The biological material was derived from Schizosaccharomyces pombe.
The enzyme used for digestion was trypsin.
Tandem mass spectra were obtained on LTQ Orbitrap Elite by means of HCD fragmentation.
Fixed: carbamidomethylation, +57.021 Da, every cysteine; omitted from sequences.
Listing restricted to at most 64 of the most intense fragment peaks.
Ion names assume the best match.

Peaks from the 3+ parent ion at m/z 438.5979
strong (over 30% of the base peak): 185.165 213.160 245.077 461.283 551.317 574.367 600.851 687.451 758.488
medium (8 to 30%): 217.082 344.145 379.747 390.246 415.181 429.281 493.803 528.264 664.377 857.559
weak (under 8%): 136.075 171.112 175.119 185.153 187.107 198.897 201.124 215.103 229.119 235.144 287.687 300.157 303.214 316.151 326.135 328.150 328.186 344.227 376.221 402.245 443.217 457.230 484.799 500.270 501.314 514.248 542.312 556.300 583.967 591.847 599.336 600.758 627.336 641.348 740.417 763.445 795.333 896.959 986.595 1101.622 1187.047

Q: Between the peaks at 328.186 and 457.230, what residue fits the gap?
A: A difference of 129.044 is observed; it matches glutamate (E), residue mass 129.043.

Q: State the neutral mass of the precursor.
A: M = (m/z − 1.00728) × 3 = 1312.772 Da.

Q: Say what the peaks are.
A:
175.119,y1 +R
303.214,y2 +K
390.246,y3 +S
461.283,y4 +A
574.367,y5 +I
287.687,y5 2+
687.451,y6 +I
344.227,y6 2+
758.488,y7 +A
379.747,y7 2+
857.559,y8 +V
429.281,y8 2+
986.595,y9 +E
493.803,y9 2+
1101.622,y10 +D
551.317,y10 2+
600.851,y11 2+ +V
213.160,b2 +IV
328.186,b3 +D
457.230,b4 +E
556.300,b5 +V
627.336,b6 +A
740.417,b7 +I
484.799,y9-H2O 2+
542.312,y10-H2O 2+
591.847,y11-H2O 2+
185.165,a2
599.336,a6
171.112,internal VA
187.107,internal VD-CO
201.124,internal EV-CO
215.103,internal VD
217.082,internal DE-CO
229.119,internal EV
245.077,internal DE
300.157,internal EVA
326.135,internal VDE-H2O
344.145,internal VDE
415.181,internal DEVA

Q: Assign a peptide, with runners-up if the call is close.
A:
#1 IVDEVAIIASKR [high, 99%]
Likely co-fragmented peptide: LVYVLNR (2+), giving b3 376.221, y3 402.245, y4 501.314, y5 664.377, y6 763.445